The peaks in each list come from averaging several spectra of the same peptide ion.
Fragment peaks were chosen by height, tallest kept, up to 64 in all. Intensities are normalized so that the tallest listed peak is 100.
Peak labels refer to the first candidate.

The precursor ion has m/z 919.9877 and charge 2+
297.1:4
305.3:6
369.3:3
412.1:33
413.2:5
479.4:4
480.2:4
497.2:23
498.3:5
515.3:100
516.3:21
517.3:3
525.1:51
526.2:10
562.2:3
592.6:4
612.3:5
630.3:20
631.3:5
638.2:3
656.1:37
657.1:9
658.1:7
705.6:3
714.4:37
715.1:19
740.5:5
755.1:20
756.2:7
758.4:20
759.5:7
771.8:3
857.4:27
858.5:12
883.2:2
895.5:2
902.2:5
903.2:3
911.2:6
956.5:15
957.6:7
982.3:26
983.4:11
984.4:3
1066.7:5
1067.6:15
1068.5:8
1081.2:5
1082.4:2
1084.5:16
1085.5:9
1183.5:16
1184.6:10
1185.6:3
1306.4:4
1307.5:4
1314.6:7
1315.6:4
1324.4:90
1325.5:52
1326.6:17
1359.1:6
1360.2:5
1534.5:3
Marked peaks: {"b3": 297.1, "y3": 305.3, "b4": 412.1, "b4 M+1": 413.2, "a5 or y5-H2O": 497.2, "y5": 515.3, "y5 M+1": 516.3, "b5": 525.1, "b5 M+1": 526.2, "y6-H2O": 612.3, "y6": 630.3, "y6 M+1": 631.3, "b6-H2O": 638.2, "b6": 656.1, "b6 M+1": 657.1, "y13++": 714.4, "b7": 755.1, "b7 M+1": 756.2, "y7": 758.4, "y7 M+1": 759.5, "y14++": 771.8, "y8": 857.4, "y8 M+1": 858.5, "b8": 883.2, "y9": 956.5, "y9 M+1": 957.6, "b9": 982.3, "b9 M+1": 983.4, "y10-NH3": 1067.6, "y10-NH3 M+1": 1068.5, "y10": 1084.5, "y10 M+1": 1085.5, "y11": 1183.5, "y11 M+1": 1184.6, "b12-H2O": 1306.4, "b12-NH3": 1307.5, "y12": 1314.6, "y12 M+1": 1315.6, "b12": 1324.4, "b12 M+1": 1325.5, "b14": 1534.5}
Peptide: Q[Gln->pyro-Glu]GQDLMVQVVKDPLGTK, 99%
Backbone bonds with an ion: 11 of 16
Protein: Ribonuclease G (rng, P0A9J0)
Protein positions: 99-115
Protein's organism: Escherichia coli

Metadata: The sample was taken from Escherichia coli. Fragmentation by CID. Fragment m/z values are accurate only to about 0.5.